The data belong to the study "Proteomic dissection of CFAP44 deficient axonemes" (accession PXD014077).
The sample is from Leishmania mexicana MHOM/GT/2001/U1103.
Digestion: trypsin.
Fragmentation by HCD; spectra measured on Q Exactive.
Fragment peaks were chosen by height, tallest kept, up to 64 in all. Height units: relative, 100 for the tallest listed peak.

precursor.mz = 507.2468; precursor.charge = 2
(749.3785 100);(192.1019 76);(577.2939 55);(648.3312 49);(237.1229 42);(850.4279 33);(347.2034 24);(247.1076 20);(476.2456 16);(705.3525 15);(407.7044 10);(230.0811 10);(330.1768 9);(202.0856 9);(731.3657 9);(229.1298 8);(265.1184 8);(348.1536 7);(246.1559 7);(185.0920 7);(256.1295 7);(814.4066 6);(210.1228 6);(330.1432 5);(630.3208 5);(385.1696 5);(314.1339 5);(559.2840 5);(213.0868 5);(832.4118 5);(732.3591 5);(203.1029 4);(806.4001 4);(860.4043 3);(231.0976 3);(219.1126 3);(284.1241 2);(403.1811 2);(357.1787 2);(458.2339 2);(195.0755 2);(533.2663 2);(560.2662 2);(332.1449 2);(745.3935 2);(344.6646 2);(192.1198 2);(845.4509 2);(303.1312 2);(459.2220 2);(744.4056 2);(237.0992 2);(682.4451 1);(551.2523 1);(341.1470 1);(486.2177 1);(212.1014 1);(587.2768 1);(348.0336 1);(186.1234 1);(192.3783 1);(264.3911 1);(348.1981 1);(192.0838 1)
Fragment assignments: 246.1559 y2 | 347.2034 y3 | 476.2456 y4 | 577.2939 y5 | 648.3312 y6 | 749.3785 y7 | 850.4279 y8 | 265.1184 b2 | 229.1298 y2-NH3 | 330.1768 y3-NH3 | 458.2339 y4-H2O | 459.2220 y4-NH3 | 559.2840 y5-H2O | 560.2662 y5-NH3 | 630.3208 y6-H2O | 731.3657 y7-H2O | 732.3591 y7-NH3 | 832.4118 y8-H2O | 247.1076 b2-H2O | 348.1536 b3-H2O | 237.1229 a2 | 185.0920 int TT-H2O | 203.1029 int TT | 213.0868 int TE-H2O | 231.0976 int TE | 314.1339 int TET-H2O | 332.1449 int TET | 403.1811 int TATE
Assignment: YTTATETAR (high, 99%)
Modified residues: none | Precursor mass error: -3.4 ppm | Explained intensity: 70% | Cleavages seen: 7 of 8 | Organism: Leishmania mexicana | Residues the ladder does not order: A8-R9